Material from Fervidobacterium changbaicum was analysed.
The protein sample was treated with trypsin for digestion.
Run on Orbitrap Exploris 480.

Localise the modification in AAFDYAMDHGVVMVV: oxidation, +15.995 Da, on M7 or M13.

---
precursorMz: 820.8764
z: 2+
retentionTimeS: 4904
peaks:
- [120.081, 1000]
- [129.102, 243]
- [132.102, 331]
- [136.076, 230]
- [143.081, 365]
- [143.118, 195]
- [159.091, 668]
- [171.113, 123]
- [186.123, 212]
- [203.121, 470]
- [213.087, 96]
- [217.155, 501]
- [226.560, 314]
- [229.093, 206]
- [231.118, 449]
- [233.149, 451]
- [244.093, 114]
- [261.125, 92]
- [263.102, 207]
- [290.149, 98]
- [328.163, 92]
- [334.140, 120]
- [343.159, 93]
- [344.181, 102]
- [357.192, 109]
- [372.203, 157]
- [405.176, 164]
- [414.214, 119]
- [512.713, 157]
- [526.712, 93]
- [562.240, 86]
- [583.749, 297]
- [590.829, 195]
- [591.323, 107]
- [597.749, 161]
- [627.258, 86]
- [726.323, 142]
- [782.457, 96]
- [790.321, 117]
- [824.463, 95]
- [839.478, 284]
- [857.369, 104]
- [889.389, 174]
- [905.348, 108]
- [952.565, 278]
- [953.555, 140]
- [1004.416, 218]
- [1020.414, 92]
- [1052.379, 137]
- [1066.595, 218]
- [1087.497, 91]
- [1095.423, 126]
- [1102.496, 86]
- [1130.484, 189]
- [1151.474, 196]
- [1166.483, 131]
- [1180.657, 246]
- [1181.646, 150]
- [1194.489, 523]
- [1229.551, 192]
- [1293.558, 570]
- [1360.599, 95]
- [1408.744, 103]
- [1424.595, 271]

The site turns out to be M7: AAFDYAM[Oxidation]DHGVVMVV. With the modification on M7 there is a fit to b11 2+ at 597.749, b11 at 1194.489 and b12 at 1293.558; with it on M13 there is not.

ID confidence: almost certain
Annotated peaks:
imm. F: 120.08
b12: 1293.56
b11: 1194.49
y2: 217.16
b2: 143.08
b13: 1424.60
imm. Y: 136.08
b12-CH4SO: 1229.55
b11-CH4SO: 1130.48
b4: 405.18
b11 2+: 597.75
b10: 1095.42
int AFD: 334.14
b3: 290.15
b13-CH4SO: 1360.60